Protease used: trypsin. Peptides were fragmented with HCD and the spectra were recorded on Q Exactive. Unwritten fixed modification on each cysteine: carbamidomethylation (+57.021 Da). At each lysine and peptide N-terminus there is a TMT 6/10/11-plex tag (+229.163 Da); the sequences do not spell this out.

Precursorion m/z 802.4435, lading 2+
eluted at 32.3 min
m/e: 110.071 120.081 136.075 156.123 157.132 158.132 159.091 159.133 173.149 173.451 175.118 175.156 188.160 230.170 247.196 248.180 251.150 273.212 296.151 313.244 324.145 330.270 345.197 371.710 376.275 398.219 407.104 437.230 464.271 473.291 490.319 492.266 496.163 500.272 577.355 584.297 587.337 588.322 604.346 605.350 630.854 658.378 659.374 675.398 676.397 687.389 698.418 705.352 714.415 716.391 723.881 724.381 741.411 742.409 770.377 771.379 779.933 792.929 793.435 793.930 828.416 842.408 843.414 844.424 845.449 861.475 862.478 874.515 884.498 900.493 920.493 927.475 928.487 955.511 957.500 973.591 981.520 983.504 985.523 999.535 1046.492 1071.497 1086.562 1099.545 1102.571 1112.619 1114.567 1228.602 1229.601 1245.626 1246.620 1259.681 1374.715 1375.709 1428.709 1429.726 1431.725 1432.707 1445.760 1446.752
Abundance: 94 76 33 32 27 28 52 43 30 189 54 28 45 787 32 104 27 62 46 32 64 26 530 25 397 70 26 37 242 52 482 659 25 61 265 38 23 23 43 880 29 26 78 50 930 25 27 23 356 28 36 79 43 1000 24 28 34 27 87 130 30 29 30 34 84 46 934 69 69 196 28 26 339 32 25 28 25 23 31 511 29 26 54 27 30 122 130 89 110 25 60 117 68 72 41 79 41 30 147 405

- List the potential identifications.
  DFLHWWNK (confidence 0.99)

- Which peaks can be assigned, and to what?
  110.071: imm(H) | 120.081: imm(F) | 159.091: imm(W) | 230.170: tag ion | 251.150: internal LH | 296.151: internal HW-CO | 324.145: internal HW | 345.197: b1 | 371.710: b4++ | 376.275: y1 | 398.219: internal FLH | 437.230: internal LHW | 464.271: a2 | 473.291: y2-NH3 | 490.319: y2 | 492.266: b2 | 500.272: y5++ | 577.355: a3 | 584.297: internal FLHW | 587.337: b3-H2O | 605.350: b3 | 659.374: y3-NH3 | 676.397: y3 | 714.415: a4 | 742.409: b4 | 793.435: p-H2O++ | 793.930: p-NH3++ | 845.449: y4-NH3 | 862.478: y4 | 900.493: a5 | 928.487: b5 | 999.535: y5 | 1112.619: y6 | 1114.567: b6 | 1228.602: b7 | 1229.601: b7 M+1 | 1259.681: y7

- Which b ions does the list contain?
  b1, b2, b3, b4, b5, b6 and b7.